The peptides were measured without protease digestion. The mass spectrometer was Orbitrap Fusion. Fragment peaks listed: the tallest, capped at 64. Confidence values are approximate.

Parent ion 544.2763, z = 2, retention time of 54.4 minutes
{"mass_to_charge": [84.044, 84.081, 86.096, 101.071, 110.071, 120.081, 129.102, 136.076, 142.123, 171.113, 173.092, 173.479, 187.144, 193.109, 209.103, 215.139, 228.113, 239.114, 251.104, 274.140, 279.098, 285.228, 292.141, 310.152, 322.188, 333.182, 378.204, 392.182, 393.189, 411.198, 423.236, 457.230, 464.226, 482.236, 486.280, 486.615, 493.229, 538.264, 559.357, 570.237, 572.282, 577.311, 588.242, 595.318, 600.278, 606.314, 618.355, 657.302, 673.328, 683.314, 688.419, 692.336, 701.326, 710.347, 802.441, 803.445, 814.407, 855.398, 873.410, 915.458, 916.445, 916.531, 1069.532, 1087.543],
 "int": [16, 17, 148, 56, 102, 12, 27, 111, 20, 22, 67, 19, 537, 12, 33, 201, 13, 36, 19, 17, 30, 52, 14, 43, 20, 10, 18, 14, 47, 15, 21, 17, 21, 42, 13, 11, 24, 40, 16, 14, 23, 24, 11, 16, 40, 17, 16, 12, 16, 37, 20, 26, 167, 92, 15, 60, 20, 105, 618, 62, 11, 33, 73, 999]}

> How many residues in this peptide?
10 residues in total.

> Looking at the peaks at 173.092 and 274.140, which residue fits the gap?
The spacing of 101.048 matches threonine (T), whose residue mass is 101.048.

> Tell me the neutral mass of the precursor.
1086.538 Da, from (m/z − 1.00728) × 2.

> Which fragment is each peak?
- 86.10: L/I immonium
- 110.07: H immonium
- 136.08: Y immonium
- 173.09: y2+
- 187.14: a2+
- 209.10: internal AH
- 215.14: b2+
- 239.11: internal HT
- 251.10: internal YD-CO
- 274.14: y3+
- 279.10: internal YD
- 292.14: internal AHT-H2O
- 310.15: internal AHT
- 322.19: internal IAH
- 378.20: b3+
- 392.18: internal LYD
- 393.19: y4-H2O+
- 411.20: y4+
- 423.24: internal IAHT
- 464.23: y5-H2O+
- 482.24: y5+
- 493.23: b4+
- 577.31: y6-H2O+
- 595.32: y6+
- 606.31: b5+
- 692.34: y7-H2O+
- 710.35: y7+
- 814.41: b7+
- 855.40: y8-H2O+
- 873.41: y8+
- 915.46: b8+
- 1087.54: parent+

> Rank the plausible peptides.
TLYDIAHTPG 99%

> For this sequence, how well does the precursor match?
Expected m/z 544.2746; deviation +3.2 ppm.

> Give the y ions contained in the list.
y2, y3, y4, y5, y6, y7 and y8.

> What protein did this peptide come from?
Malate dehydrogenase, mitochondrial (MDH2, P40926), residues 54 to 63.